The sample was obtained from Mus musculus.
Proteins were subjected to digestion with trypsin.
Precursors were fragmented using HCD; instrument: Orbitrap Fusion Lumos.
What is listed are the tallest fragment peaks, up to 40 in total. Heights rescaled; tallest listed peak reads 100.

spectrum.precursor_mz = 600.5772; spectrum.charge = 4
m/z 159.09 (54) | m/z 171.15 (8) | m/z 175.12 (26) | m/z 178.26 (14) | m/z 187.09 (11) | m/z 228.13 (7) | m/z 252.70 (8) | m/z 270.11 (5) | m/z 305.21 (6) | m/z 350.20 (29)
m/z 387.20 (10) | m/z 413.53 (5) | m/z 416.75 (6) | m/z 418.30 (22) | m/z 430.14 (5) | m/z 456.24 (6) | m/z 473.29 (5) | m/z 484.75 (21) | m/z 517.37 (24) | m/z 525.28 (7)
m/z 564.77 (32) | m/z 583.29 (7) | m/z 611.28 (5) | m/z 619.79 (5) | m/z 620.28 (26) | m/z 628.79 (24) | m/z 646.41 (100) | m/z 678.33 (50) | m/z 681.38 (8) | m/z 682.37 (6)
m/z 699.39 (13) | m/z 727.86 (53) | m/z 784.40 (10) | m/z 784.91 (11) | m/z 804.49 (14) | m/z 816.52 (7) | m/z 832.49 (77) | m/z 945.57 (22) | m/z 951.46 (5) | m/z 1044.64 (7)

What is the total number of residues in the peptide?
Peptide length = 18 residues.

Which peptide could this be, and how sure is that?
(+304.21)-LVEWIVVQC(+57.02)GPDVGRPDR [99%]

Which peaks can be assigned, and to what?
159.09 imm(W)
175.12 y(1)+
228.13 VQ internal
270.11 GPD internal
305.21 intact tag
350.20 y(6)++
387.20 y(3)+
418.30 b(1)+
430.14 C(+57.02)GPD internal
456.24 y(8)++
484.75 y(9)++
517.37 b(2)+
525.28 PDVGR internal
564.77 y(10)++
583.29 y(5)-NH3+
619.79 y(11)-H2O++
620.28 y(11)-NH3++
628.79 y(11)++
646.41 b(3)+
678.33 y(12)++
681.38 y(6)-H2O+
682.37 y(6)-NH3+
699.39 y(6)+
727.86 y(13)++
784.40 y(14)++
784.91 y(14)++ iso1
804.49 a(4)+
832.49 b(4)+
945.57 b(5)+
951.46 y(9)-NH3+
1044.64 b(6)+

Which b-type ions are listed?
b1, b2, b3, b4, b5 and b6.